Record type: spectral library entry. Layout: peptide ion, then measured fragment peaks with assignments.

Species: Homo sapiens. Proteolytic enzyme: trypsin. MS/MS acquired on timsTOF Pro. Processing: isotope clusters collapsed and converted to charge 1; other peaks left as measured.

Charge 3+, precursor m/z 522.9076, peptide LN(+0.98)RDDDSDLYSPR
359.202	15 y_3
365.654	5 b_6 2+
387.155	5
414.709	5
421.638	4
421.690	5
432.201	4
434.201	5
436.173	4
457.680	10 b_8-H2O 2+
467.685	4
477.217	4
478.675	6
484.725	4
502.192	5 internal-N(+0.98)RDD
516.907	7 parent-H2O 3+
556.315	8
596.256	6
600.198	5
604.270	5
615.278	4 b_5
617.219	18
627.361	8
635.349	41 y_5
636.239	6
637.244	7
647.794	8
686.243	5
708.290	6
718.317	6 y_12-H2O 2+
724.415	4
730.302	34 b_6
747.348	10
748.278	7
750.382	20 y_6
932.363	100 b_8
999.443	10
1045.446	13 b_9
1096.426	7
1149.474	5
Assignment confidence: 90%

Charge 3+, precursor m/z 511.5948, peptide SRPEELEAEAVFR
279.097	5
322.186	13 y_2
328.156	6
338.670	9
356.145	9 internal-PEE
371.241	8
397.203	5
421.259	5 y_3
440.229	12
442.724	7
470.238	6 b_4
492.292	58 y_4
543.291	6
548.243	6 b_10-NH3 2+
560.229	6
571.281	12
599.280	100 b_5
621.338	74 y_5
669.272	6
671.310	6 b_12-NH3 2+
684.364	36
686.865	9
692.369	60 y_6
712.366	76 b_6
722.412	8
724.407	7
728.321	8
787.410	59
793.448	10
803.403	8 y_7-H2O
813.421	8
814.418	11
821.411	42 y_7
841.408	52 b_7
854.432	8
884.432	10
900.447	6
915.493	8
916.521	8
1112.504	7 b_10
Assignment confidence: 99%

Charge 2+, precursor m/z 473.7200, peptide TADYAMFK
251.096	2
251.119	1
276.167	2
279.096	4 internal-DY
288.117	6 b_3
294.179	9 y_2
326.132	1
350.133	20 internal-ADY
366.142	2
405.176	2
421.171	6 internal-ADYA
423.183	3
425.221	14 y_3
453.178	2
459.186	1
476.211	1
481.176	6 internal-DYAM
496.257	21 y_4
504.206	3 b_5-H2O
522.218	3 b_5
552.211	2
557.210	1
583.224	1
600.247	2
629.242	1
635.249	1 b_6-H2O
659.321	33 y_5
720.357	1
721.373	1
726.340	1
756.332	3 y_6-H2O
774.349	100 y_6
784.338	2
827.375	2 y_7-H2O
845.386	43 y_7
Assignment confidence: 99%